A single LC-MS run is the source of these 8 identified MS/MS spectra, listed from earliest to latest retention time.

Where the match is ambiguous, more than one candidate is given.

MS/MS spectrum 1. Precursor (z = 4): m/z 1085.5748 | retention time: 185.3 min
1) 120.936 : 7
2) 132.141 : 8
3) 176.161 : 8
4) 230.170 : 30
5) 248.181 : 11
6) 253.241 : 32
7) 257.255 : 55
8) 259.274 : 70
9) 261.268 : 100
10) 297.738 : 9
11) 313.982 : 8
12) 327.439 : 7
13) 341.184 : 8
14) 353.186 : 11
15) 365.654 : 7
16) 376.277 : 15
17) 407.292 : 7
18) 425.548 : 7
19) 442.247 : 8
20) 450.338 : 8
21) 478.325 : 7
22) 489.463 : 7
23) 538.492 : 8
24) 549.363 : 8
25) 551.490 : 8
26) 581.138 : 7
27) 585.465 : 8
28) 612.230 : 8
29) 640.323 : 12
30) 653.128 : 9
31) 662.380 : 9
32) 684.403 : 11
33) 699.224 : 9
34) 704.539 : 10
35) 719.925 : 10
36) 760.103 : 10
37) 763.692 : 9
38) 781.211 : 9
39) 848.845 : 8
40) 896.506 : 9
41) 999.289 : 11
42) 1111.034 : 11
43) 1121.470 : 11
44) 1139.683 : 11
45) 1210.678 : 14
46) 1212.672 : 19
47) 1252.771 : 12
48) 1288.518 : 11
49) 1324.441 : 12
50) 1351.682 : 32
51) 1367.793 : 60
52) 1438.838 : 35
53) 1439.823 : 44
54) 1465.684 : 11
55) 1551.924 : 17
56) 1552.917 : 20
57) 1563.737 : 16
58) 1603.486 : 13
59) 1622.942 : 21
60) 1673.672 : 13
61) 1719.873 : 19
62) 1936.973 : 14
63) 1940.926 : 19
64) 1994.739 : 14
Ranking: {"(tmt)-FYK(tmt)ELIDAIAPTQC(cam)GNLNLPDRPC(cam)PTGTFNTK(tmt)": "fairly confident"}
Chemical formula: C185[13C]12H311N46[15N]3O56S2; Calculated mass: 4338.2749 Da; Mass error: -1.1 ppm; Matched intensity: 29%; Backbone bonds with an ion: 10 of 31; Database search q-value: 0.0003
Explained peaks:
m/z 230.17: cleaved tag
m/z 376.28: y1
m/z 684.40: b7^2+
m/z 719.93: b8^2+
m/z 896.51: y6
m/z 1139.68: b5
m/z 1252.77: b6
m/z 1351.68: y10
m/z 1367.79: b7
m/z 1438.84: b8
m/z 1551.92: b9
m/z 1552.92: b9 13C
m/z 1622.94: b10
m/z 1719.87: y13

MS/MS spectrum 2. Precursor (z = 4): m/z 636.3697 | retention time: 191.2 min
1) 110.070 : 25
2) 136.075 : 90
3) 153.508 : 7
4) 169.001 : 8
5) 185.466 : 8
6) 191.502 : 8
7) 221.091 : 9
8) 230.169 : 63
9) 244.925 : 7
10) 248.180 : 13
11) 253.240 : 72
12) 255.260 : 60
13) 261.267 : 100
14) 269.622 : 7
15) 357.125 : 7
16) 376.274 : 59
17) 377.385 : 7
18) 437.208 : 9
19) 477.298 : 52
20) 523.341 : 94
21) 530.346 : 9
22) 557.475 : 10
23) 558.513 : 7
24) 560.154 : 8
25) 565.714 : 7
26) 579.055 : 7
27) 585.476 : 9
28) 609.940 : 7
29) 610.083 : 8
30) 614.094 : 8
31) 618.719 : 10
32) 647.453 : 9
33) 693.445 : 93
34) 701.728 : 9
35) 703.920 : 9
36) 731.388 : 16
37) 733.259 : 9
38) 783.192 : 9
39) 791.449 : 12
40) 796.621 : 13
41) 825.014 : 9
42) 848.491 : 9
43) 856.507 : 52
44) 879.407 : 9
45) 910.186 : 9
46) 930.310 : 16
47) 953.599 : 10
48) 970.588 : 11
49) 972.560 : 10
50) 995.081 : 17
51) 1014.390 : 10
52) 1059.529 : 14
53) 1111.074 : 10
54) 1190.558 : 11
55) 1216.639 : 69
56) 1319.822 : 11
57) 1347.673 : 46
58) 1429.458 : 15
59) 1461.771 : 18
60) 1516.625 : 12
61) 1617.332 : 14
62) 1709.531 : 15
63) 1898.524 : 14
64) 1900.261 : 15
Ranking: {"(tmt)-TK(tmt)PSNDDMLIIYGLFK(tmt)": "fairly confident"}
Chemical formula: C109[13C]12H195N22[15N]3O31S; Calculated mass: 2541.4485 Da; Mass error: +0.5 ppm; Matched intensity: 37%; Backbone bonds with an ion: 5 of 15; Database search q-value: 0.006
Explained peaks:
m/z 136.08: imm(Y)
m/z 230.17: cleaved tag
m/z 376.27: y1
m/z 523.34: y2
m/z 693.45: y4
m/z 856.51: y5
m/z 1216.64: b7

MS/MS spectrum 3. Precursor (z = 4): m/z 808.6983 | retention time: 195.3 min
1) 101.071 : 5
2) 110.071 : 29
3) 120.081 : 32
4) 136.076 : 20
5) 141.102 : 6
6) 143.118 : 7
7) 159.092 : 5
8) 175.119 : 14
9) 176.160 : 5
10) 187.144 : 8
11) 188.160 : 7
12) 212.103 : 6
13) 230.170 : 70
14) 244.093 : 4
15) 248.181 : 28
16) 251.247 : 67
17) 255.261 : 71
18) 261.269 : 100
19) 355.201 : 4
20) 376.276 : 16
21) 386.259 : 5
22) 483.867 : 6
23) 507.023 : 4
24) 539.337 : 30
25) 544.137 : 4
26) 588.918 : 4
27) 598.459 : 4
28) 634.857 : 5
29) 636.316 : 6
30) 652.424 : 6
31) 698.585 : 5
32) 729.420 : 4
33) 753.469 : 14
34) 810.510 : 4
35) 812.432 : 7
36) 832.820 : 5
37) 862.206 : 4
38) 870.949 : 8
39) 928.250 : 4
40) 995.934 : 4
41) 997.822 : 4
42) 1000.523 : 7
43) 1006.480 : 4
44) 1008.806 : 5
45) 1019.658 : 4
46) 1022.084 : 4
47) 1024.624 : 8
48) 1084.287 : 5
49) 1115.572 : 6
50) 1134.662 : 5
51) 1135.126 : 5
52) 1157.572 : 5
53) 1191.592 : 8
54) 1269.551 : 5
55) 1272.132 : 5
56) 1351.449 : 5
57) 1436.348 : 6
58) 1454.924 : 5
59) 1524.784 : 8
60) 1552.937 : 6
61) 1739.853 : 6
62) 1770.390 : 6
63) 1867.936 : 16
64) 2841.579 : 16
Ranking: {"(tmt)-GFSNEFK(tmt)PC(cam)VDQLVQGTLTIYK(tmt)": "fairly confident"}
Chemical formula: C139[13C]12H238N31[15N]3O41S; Calculated mass: 3230.7618 Da; Mass error: +0.7 ppm; Matched intensity: 29%; Backbone bonds with an ion: 7 of 21; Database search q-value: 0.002
Explained peaks:
m/z 101.07: imm(Q)
m/z 120.08: imm(F)
m/z 136.08: imm(Y)
m/z 230.17: cleaved tag
m/z 376.28: y1
m/z 539.34: y2
m/z 634.86: b7^2+
m/z 652.42: y3
m/z 753.47: y4
m/z 1024.62: y7
m/z 1134.66: y8-18
m/z 1867.94: b12

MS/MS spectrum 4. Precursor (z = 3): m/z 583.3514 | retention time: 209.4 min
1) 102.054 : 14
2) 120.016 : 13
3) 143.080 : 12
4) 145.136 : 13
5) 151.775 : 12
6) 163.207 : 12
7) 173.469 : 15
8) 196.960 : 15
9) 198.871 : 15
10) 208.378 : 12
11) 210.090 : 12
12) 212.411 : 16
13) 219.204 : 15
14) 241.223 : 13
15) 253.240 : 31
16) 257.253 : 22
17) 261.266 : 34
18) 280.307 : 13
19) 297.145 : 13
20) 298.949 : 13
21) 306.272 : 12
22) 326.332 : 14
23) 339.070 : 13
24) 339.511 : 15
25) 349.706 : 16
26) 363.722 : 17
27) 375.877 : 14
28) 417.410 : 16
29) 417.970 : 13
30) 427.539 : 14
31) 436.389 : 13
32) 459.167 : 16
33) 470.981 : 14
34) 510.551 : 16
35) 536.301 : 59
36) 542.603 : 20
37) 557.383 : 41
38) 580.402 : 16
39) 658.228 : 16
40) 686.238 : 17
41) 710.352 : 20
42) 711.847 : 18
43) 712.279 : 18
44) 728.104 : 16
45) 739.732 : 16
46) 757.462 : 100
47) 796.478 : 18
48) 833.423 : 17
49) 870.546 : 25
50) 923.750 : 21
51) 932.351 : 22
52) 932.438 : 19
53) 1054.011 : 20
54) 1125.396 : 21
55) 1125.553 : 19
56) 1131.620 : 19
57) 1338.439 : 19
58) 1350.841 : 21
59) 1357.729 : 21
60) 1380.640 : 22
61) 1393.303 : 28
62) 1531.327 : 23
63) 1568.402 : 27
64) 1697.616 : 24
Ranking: {"(tmt)-TILAEIAASLC(cam)K(tmt)": "fairly confident"}
Chemical formula: C72[13C]8H140N16[15N]2O22S; Calculated mass: 1747.0319 Da; Mass error: +0.2 ppm; Matched intensity: 19%; Backbone bonds with an ion: 4 of 11; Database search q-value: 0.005
Explained peaks:
m/z 102.05: imm(E)
m/z 536.30: y2
m/z 557.38: b3
m/z 757.46: b5
m/z 870.55: b6

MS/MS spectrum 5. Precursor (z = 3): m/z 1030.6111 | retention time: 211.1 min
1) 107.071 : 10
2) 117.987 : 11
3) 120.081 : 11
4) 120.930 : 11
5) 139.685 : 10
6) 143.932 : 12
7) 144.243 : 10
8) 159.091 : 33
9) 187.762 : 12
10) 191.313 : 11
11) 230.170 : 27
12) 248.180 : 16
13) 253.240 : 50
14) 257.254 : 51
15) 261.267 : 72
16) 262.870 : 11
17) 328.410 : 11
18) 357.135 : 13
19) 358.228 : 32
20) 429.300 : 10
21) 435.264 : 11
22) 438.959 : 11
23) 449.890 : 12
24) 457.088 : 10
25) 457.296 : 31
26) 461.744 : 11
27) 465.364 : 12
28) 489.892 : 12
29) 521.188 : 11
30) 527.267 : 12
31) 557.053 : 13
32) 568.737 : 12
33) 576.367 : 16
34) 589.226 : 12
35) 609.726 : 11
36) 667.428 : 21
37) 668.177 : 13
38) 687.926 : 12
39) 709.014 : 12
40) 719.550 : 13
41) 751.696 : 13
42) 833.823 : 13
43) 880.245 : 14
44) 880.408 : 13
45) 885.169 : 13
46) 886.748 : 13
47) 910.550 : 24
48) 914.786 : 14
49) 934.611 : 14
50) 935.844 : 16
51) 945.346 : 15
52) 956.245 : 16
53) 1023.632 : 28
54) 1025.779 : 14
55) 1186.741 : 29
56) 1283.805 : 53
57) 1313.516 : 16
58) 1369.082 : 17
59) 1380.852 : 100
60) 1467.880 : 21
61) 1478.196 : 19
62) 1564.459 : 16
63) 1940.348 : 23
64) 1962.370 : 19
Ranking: {"(tmt)-QVPLVGSLLNWWSPPPK(tmt)DQIK(tmt)": "fairly confident"}
Chemical formula: C138[13C]12H236N31[15N]3O35; Calculated mass: 3088.8046 Da; Mass error: +2.2 ppm; Matched intensity: 34%; Backbone bonds with an ion: 9 of 20; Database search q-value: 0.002
Explained peaks:
m/z 159.09: imm(W)
m/z 230.17: cleaved tag
m/z 358.23: b1
m/z 429.30: a2
m/z 457.30: b2
m/z 667.43: b4
m/z 910.55: b7
m/z 1023.63: b8
m/z 1186.74: y6
m/z 1283.81: y7
m/z 1380.85: y8
m/z 1467.88: y9

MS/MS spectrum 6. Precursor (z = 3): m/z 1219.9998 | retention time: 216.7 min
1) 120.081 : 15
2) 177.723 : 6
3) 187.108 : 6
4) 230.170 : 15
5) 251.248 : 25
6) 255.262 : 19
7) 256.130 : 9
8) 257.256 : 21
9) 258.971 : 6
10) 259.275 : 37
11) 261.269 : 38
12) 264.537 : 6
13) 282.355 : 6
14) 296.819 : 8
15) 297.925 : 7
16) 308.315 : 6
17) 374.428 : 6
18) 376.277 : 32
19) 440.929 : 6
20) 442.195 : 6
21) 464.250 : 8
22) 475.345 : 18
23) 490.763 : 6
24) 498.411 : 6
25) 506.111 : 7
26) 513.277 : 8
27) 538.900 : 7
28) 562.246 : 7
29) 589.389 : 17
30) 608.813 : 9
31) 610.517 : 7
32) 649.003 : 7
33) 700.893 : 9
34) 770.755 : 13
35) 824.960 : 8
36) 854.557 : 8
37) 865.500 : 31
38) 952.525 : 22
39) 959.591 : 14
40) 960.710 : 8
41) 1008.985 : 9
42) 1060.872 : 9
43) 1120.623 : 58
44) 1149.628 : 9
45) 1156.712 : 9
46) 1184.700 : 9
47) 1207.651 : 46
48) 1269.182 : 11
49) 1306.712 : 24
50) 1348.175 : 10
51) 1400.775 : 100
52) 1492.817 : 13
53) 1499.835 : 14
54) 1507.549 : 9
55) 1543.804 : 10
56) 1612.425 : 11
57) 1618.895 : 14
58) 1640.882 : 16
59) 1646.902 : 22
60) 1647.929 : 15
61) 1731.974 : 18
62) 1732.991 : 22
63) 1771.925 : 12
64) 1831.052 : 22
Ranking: {"(tmt)-LRPLSYPQTDVFLVC(cam)FSVVSPASFENVK(tmt)": "confident"}
Chemical formula: C164[13C]8H267N37[15N]2O46S; Calculated mass: 3656.9682 Da; Mass error: +2.6 ppm; Matched intensity: 49%; Backbone bonds with an ion: 14 of 27; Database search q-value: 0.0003
Explained peaks:
m/z 120.08: imm(F)
m/z 187.11: internal SV
m/z 230.17: cleaved tag
m/z 256.13: internal SPA
m/z 376.28: y1
m/z 442.20: internal PQTD
m/z 475.35: y2
m/z 589.39: y3
m/z 700.89: b10^2+
m/z 865.50: y5
m/z 952.53: y6
m/z 959.59: b6
m/z 1120.62: y8
m/z 1156.71: a8
m/z 1184.70: b8
m/z 1207.65: y9
m/z 1306.71: y10
m/z 1400.78: b10
m/z 1492.82: y12
m/z 1499.84: b11
m/z 1646.90: b12

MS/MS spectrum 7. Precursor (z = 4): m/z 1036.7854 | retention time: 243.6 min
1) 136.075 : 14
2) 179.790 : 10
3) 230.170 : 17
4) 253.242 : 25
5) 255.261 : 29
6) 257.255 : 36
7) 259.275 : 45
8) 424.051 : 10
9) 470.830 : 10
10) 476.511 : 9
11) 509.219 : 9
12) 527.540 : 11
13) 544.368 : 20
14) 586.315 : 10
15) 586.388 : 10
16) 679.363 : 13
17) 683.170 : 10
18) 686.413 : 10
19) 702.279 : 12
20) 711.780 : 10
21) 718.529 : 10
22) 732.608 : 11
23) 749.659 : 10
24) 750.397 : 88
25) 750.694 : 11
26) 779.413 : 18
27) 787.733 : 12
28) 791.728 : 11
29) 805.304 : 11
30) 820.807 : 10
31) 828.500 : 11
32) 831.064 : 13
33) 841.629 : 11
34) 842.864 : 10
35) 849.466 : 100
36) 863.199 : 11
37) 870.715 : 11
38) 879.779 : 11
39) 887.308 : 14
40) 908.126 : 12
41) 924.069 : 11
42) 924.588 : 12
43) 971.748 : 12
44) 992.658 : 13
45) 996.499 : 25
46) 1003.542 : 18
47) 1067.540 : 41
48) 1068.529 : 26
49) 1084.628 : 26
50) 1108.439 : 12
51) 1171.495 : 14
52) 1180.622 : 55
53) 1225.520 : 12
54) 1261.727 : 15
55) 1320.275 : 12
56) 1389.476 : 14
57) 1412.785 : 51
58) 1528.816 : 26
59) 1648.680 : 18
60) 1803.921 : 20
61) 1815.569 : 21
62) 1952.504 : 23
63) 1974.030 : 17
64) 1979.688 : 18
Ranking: {"(tmt)-FQSSAVM(ox)ALQEASEAYLVGLFEDTNLC(cam)AIHAK(tmt)R": "fairly confident"}
Chemical formula: C177[13C]8H293N45[15N]2O56S2; Calculated mass: 4143.1175 Da; Mass error: -1.2 ppm; Matched intensity: 41%; Backbone bonds with an ion: 11 of 32; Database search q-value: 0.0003
Explained peaks:
m/z 136.08: imm(Y)
m/z 230.17: cleaved tag
m/z 586.39: y3-17
m/z 679.36: b4
m/z 750.40: b5
m/z 849.47: b6
m/z 924.59: y6
m/z 996.50: b7
m/z 1003.54: b8-64
m/z 1067.54: b8
m/z 1084.63: y7
m/z 1180.62: b9
m/z 1412.79: y10
m/z 1803.92: y13
m/z 1974.03: y15

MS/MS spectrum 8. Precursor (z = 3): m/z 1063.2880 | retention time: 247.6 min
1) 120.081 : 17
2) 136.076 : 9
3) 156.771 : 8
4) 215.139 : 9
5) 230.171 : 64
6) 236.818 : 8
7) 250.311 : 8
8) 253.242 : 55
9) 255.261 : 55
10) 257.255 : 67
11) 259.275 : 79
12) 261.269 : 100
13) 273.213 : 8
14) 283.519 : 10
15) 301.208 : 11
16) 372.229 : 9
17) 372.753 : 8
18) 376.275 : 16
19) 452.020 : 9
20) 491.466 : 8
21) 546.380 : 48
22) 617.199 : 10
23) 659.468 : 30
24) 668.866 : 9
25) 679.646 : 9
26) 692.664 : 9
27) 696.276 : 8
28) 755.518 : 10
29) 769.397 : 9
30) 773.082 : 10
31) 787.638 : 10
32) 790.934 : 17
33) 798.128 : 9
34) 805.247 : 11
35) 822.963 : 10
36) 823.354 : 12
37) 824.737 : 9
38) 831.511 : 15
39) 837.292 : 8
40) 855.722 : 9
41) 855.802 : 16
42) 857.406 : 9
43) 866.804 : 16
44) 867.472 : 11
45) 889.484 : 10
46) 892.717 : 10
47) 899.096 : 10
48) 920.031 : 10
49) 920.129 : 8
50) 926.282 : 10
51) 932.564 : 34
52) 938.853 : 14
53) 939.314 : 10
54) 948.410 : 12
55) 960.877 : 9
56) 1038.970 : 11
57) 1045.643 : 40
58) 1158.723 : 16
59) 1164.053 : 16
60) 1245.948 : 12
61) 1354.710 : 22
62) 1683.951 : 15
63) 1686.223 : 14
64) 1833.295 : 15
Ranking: {"(tmt)-APK(tmt)PGSYYFTIFAQLLTGDIGIK(tmt)": "fairly confident"}
Chemical formula: C144[13C]12H242N29[15N]3O38; Calculated mass: 3186.8301 Da; Mass error: +3.8 ppm; Matched intensity: 28%; Backbone bonds with an ion: 10 of 22; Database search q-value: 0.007
Explained peaks:
m/z 120.08: imm(F)
m/z 136.08: imm(Y)
m/z 230.17: cleaved tag
m/z 273.21: a1
m/z 301.21: b1
m/z 376.28: y1
m/z 546.38: y3
m/z 659.47: y4
m/z 755.52: b3
m/z 831.51: y6
m/z 932.56: y7
m/z 1045.64: y8
m/z 1158.72: y9
m/z 1683.95: b11

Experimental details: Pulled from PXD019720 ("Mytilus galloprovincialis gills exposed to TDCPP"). Sampled organism(s): Mytilus galloprovincialis. Sample conditions: run type: fraction series; material: gills; mixed conditions: control, solvent control (acetone) and TDCPP 10 µg/L at 7 and 28 days; extract: high pH reversed-phase peptide fraction; fraction: fraction 8. Proteins were digested with trypsin. The measurements were made on LTQ Orbitrap Elite.